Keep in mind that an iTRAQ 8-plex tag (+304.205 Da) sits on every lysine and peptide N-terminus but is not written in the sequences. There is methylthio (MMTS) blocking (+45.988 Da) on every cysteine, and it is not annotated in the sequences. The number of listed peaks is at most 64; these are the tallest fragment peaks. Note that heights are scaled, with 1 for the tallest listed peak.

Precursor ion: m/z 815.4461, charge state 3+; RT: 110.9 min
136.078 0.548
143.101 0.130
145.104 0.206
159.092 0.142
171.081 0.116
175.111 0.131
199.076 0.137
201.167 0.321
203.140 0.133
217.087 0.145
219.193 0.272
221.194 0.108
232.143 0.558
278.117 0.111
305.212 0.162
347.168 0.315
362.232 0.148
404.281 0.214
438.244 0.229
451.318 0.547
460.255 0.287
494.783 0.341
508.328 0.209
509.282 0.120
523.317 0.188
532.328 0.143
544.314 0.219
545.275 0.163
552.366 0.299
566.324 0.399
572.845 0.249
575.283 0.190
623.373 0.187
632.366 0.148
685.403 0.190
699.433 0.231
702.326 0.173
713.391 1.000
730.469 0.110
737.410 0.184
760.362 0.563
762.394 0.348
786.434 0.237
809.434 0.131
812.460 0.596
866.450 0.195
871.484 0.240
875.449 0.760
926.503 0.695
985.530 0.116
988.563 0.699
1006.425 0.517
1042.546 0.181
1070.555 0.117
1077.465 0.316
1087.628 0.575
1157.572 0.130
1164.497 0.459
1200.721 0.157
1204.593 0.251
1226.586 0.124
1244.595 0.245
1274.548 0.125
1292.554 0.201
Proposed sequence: VNDEVLLLSDGNGDFTK, 0.99
PTMs: only the fixed ones
Bond coverage: 11 of 16
Precursor neutral mass: 2443.316 Da
Peak assignments: 305.21 whole tag, 404.28 b1, 451.32 y1, 552.37 y2, 699.43 y3, 762.39 b4, 809.43 prec-H2O+++, 871.48 y5, 985.53 y6, 1042.55 y7, 1087.63 b7, 1157.57 y8, 1200.72 b8, 1226.59 y9-H2O, 1244.60 y9

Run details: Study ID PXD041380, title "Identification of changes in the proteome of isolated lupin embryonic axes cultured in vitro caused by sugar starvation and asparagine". The study covers Lupinus albus and Lupinus mutabilis. Sample conditions: material: embryonic axes; time: 96 h in vitro culture; medium: Heller medium. The digest was prepared with trypsin. Mass spectrometer: Q Exactive.